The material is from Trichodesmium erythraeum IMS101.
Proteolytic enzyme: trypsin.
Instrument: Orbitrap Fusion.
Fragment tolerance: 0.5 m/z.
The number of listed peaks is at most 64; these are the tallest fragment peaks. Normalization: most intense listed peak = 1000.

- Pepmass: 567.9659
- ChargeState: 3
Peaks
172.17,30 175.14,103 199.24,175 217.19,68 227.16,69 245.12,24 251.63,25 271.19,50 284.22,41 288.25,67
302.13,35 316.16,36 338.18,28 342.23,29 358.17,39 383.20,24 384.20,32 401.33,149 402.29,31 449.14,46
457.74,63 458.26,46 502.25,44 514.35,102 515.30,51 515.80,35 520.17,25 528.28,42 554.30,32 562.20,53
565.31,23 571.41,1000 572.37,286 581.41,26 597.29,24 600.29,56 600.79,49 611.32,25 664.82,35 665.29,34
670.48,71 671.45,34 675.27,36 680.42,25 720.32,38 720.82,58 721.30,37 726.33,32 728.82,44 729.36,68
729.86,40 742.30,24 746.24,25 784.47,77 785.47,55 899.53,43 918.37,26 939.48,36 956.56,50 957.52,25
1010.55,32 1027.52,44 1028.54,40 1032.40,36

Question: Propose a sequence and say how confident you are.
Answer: ILDEGM(+15.99)AGDNVGLLLR, probability 99%

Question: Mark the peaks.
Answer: 175.14 y1, 199.24 a2, 227.16 b2, 271.19 y2-NH3, 288.25 y2, 342.23 b3, 401.33 y3, 514.35 y4, 528.28 b5, 571.41 y5, 572.37 y5 13C, 670.48 y6, 671.45 y6 13C, 675.27 b6, 784.47 y7, 899.53 y8, 918.37 b9, 956.56 y9, 957.52 y9 13C, 1027.52 y10, 1032.40 b10

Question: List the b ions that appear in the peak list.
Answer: b2, b3, b5, b6, b9 and b10.

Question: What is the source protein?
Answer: Elongation factor Tu (tuf, Q118Z2), residues 275 to 290.

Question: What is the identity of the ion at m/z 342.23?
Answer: The peak at m/z 342.23 belongs to b3, i.e. the first 3 residues (ILD), charge 1+.

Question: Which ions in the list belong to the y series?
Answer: y1, y2, y3, y4, y5, y6, y7, y8, y9 and y10.